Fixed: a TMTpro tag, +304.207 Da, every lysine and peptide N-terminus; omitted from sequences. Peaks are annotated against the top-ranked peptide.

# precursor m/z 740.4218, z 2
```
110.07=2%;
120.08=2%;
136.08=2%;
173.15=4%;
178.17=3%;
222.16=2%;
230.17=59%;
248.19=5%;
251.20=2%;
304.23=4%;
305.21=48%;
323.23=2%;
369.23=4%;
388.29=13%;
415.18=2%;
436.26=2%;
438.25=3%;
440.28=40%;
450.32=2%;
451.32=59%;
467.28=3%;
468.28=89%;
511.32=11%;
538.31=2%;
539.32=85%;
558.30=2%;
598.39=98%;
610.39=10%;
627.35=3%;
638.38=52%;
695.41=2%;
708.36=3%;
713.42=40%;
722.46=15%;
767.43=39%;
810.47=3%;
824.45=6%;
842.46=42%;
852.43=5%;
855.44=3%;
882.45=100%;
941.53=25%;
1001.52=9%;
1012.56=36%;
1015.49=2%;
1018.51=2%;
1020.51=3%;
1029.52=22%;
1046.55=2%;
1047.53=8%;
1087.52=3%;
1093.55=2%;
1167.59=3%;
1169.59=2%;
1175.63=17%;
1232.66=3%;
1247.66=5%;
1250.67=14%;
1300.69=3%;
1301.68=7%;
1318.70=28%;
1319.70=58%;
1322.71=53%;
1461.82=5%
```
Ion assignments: y1 = 451.32, y2 = 598.39, y3 = 713.42, y4 = 842.46, y5 = 941.53, y6 = 1012.56, b1 = 468.28, b2 = 539.32, b3 = 638.38, b4 = 767.43, b5 = 882.45, b6 = 1029.52, y3-H2O = 695.41, y4-H2O = 824.45, a1 = 440.28, a2 = 511.32, a3 = 610.39, a6 = 1001.52, int. AVED = 415.18, immonium F = 120.08, immonium Y = 136.08, whole tag = 305.21
Leading candidate: YAVEDFK
Estimated probability: 0.99
Other candidates: -
PTMs: only the fixed ones; Matched intensity: 69%; Cleavages seen: 6 of 6; Source protein: Amino acid transporter heavy chain SLC3A1 (Slc3a1, Q91WV7); Species: Mus musculus; Neutral mass: 1478.829 Da; Order taken from the database: none

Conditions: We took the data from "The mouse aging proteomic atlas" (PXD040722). Material from Mus musculus was analysed. Recorded for this sample: strain: C57BL/6J; genotype: wild type; mixed in run: ages 6, 15, 24 and 30 months. Digested with trypsin. Measurements were performed with Orbitrap Fusion Lumos as the instrument.